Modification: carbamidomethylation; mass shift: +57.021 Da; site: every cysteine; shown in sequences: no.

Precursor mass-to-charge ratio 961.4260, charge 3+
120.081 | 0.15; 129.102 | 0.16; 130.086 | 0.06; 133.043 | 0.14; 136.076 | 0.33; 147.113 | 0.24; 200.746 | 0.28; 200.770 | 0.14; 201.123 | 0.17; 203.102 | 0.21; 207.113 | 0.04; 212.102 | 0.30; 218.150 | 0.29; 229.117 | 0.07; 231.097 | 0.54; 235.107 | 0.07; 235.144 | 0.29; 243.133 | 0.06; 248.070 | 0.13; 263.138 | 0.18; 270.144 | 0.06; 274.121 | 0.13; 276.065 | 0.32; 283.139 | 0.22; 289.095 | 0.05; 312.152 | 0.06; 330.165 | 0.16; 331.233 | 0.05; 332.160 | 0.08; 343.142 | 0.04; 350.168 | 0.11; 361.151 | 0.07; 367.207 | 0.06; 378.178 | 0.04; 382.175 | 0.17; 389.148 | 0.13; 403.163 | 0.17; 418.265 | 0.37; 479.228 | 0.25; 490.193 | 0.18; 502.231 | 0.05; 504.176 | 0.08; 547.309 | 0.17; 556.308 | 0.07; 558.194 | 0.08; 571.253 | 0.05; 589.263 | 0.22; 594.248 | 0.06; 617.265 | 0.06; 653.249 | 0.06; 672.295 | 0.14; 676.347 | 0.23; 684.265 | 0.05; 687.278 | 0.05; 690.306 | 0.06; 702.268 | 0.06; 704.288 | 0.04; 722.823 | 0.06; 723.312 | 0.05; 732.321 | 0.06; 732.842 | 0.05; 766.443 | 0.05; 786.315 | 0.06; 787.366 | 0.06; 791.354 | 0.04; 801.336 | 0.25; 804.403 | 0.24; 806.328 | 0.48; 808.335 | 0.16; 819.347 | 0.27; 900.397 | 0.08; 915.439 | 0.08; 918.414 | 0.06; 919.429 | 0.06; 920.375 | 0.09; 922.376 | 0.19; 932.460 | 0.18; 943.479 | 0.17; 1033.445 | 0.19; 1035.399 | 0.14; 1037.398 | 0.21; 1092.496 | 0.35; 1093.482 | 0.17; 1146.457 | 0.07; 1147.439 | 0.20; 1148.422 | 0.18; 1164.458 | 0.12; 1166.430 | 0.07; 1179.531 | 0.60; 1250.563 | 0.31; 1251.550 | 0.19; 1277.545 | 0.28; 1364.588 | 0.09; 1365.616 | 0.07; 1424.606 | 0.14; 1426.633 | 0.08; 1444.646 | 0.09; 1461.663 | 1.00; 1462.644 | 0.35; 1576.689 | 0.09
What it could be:
1. TEVSCLEVDICDPNASCQQEESLAK (confidence 0.98)
Modifications: only the fixed ones; Matched intensity: 56%; Cleavages seen: 19 of 24; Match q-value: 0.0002; From protein: LOW QUALITY PROTEIN: nidogen-2 (LOC408797, A0A7M7L2C4); Residues whose order the peaks leave open: T1-E2, S4-L6, I10-C11, P13-N14
Annotated peaks:
129.102,y1-H2O
130.086,y1-NH3
133.043,immonium C(cam)
147.113,y1
201.123,y2-NH3
203.102,a2
212.102,int PN
218.150,y2
229.117,int EV
231.097,b2
243.133,int LE
248.070,int SC
274.121,int CL
276.065,int CD
283.139,int PNA
289.095,int CQ
312.152,b3-H2O
330.165,b3
331.233,y3
343.142,int SCL-H2O
361.151,int SCL
389.148,int DIC
403.163,int CLE
418.265,y4
490.193,int SCLE
502.231,int CLEV
504.176,int DICD
547.309,y5
617.265,y11-NH3++
672.295,b6-H2O
676.347,y6
690.306,b6
722.823,y13-NH3++
791.354,a7
801.336,b7-H2O
804.403,y7
819.347,b7
915.439,y8-NH3
918.414,b8
932.460,y8
1033.445,b9
1092.496,y9
1179.531,y10
1250.563,y11
1444.646,y13-NH3
1461.663,y13
1576.689,y14

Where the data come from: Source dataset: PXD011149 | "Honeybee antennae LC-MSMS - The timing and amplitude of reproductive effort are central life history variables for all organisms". The sample analysed here came from Apis mellifera. The enzyme used for digestion was trypsin. Analysis was carried out on Q Exactive.